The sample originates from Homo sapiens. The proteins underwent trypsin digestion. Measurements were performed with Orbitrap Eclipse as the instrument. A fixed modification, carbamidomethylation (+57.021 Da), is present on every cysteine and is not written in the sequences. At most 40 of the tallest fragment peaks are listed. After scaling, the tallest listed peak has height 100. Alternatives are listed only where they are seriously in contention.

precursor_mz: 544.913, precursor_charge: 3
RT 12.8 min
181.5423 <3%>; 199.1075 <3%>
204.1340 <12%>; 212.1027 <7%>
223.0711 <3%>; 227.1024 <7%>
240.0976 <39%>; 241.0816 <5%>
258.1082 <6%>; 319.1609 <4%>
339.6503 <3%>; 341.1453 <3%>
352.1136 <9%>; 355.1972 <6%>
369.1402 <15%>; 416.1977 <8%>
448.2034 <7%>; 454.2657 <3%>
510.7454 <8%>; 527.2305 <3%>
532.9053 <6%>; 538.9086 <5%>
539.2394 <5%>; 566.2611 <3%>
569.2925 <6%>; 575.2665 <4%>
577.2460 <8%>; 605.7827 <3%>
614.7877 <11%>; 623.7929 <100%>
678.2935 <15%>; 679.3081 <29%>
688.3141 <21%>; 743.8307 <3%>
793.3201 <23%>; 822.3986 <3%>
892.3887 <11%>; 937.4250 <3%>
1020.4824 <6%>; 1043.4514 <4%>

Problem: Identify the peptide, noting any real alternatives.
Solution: EQEPEKVDTEEDGK (99%)

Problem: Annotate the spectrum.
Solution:
* 204.13 = y2
* 319.16 = y3
* 448.20 = y4
* 577.25 = y5
* 678.29 = y6
* 339.65 = y6^2+
* 793.32 = y7
* 892.39 = y8
* 1020.48 = y9
* 510.75 = y9^2+
* 575.27 = y10^2+
* 623.79 = y11^2+
* 416.20 = y11^3+
* 688.31 = y12^2+
* 258.11 = b2
* 566.26 = y10-H2O^2+
* 614.79 = y11-H2O^2+
* 679.31 = y12-H2O^2+
* 743.83 = y13-NH3^2+
* 240.10 = b2-H2O
* 241.08 = b2-NH3
* 369.14 = b3-H2O
* 822.40 = b7-H2O
* 937.43 = b8-H2O
* 538.91 = precursor-H2O^3+
* 539.24 = precursor-NH3^3+
* 199.11 = int EP-CO
* 227.10 = int EP
* 355.20 = int PEK
* 454.27 = int PEKV
* 569.29 = int PEKVD